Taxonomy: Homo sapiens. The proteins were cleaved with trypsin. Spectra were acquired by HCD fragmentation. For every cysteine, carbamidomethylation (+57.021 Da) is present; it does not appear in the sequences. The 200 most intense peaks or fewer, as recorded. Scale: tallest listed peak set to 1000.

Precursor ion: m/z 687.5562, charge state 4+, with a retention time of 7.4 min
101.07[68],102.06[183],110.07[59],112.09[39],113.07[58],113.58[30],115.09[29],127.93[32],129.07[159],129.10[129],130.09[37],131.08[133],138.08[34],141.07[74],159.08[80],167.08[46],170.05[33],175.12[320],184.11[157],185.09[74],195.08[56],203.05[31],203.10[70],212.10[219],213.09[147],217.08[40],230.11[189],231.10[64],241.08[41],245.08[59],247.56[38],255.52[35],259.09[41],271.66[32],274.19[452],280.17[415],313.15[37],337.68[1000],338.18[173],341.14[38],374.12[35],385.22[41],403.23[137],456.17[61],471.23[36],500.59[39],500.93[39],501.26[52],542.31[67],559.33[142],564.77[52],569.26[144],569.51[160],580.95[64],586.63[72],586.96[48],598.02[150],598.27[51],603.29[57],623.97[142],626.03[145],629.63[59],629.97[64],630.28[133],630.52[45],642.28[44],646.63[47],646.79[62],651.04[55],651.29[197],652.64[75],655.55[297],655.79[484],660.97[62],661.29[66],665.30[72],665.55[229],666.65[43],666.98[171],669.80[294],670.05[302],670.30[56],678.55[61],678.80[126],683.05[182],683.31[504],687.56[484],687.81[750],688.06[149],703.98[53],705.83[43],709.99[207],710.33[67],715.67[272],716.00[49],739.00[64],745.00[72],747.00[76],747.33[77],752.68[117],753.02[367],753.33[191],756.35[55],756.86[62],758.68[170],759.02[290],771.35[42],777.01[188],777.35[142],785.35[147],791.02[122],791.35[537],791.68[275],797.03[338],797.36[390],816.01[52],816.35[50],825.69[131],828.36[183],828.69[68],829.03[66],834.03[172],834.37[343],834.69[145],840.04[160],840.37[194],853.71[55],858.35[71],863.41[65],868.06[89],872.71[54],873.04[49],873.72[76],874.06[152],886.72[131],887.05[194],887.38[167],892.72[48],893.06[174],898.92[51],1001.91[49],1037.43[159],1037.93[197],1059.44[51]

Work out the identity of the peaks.
y1 at 175.12; y2 at 274.19; y3 at 403.23; y4 at 559.33; y4++ at 280.17; y5++ at 337.68; y8++ at 501.26; y12+++ at 500.59; y14+++ at 586.63; y15+++ at 629.63; y17+++ at 715.67; y18+++ at 758.68; y19+++ at 797.03; y20+++ at 840.04; y20++++ at 630.28; y21+++ at 873.72; y22+++ at 892.72; y22++++ at 669.80; b2 at 129.07; b3 at 230.11; b18++ at 1037.43; y3-H2O at 385.22; y4-NH3 at 542.31; y4-NH3++ at 271.66; b3-H2O at 212.10; b4-H2O at 341.14; b5-H2O at 456.17; a2 at 101.07; parent-H2O++++ at 683.05; parent-NH3++++ at 683.31; parent++++ at 687.56; int EDE at 374.12; imm E at 102.06; imm R-NH3 at 112.09; y5++ M+1 at 338.18; y12+++ M+1 at 500.93; y14+++ M+1 at 586.96; y15+++ M+1 at 629.97; y22++++ M+1 at 670.05; y22++++ M+2 at 670.30; parent++++ M+1 at 687.81; parent++++ M+2 at 688.06; y17+++ M+1 at 716.00; y18+++ M+1 at 759.02; y20+++ M+1 at 840.37; y21+++ M+1 at 874.06; b18++ M+1 at 1037.93

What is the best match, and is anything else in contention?
* AGTEDEEEEEEGRRETPEDREVR, 99%